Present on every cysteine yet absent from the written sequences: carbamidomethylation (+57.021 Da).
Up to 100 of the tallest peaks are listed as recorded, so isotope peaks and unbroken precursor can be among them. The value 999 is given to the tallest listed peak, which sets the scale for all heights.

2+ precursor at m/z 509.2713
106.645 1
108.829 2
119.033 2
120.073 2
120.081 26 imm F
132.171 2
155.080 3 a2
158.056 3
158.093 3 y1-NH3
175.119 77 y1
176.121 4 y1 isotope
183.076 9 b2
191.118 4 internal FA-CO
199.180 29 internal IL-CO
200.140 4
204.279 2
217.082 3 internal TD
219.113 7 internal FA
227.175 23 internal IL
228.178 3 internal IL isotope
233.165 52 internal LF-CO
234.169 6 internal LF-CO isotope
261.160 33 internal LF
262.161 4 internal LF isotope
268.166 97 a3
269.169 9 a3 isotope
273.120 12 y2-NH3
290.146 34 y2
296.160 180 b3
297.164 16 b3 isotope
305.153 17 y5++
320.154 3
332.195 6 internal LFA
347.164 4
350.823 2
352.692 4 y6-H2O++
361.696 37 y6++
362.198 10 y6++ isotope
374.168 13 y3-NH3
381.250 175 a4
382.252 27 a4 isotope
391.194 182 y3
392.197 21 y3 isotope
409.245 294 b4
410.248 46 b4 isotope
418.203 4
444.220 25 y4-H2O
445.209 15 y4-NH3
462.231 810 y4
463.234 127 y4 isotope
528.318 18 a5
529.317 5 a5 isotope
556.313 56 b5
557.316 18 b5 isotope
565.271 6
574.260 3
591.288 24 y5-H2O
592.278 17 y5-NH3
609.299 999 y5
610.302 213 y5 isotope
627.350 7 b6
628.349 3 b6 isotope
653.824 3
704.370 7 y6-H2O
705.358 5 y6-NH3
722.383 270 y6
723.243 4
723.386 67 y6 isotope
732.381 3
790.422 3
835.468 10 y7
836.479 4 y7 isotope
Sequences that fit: {"(-17.03)-QAILFATDR": "99%"}
Mods: cyclisation to pyroglutamate on the N-terminus; Formula: C46H72N12O14; Calculated mass: 1016.5291 Da; Explained intensity: 99%; Cleavages seen: 7 of 8; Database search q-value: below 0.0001; Protein's organism: Ferrimicrobium acidiphilum; Order taken from the database: Q1-A2

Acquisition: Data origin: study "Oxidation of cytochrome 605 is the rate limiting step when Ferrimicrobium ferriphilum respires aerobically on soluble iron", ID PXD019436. organism=Ferrimicrobium acidiphilum DSM 19497. Protein cleavage by trypsin. Which instrument and fragmentation? Orbitrap Fusion and HCD.